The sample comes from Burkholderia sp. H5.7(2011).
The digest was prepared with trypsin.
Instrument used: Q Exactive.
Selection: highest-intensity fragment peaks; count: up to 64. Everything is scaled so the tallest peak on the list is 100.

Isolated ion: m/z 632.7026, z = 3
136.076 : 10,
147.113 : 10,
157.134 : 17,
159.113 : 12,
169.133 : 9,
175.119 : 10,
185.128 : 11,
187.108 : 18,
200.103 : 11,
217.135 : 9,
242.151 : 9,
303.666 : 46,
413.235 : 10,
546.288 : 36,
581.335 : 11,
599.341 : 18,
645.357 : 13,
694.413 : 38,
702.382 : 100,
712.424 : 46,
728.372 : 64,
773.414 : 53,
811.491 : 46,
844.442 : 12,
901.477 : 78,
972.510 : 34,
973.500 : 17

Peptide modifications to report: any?
No, there is none to report.

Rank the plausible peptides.
#1 VSLADLIVLAGAAGVEQAAK (high)

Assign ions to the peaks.
y1: 147.113
y5: 546.288
y6: 645.357
y7: 702.382
y8: 773.414
y10: 901.477
y11: 972.510
b2: 187.108
b6: 599.341
b7: 712.424
b8: 811.491
b6-H2O: 581.335
b7-H2O: 694.413
a2: 159.113
int(LA-CO): 157.134
int(LA): 185.128
int(QA): 200.103
int(LAG): 242.151

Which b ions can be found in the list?
b2, b6, b7 and b8.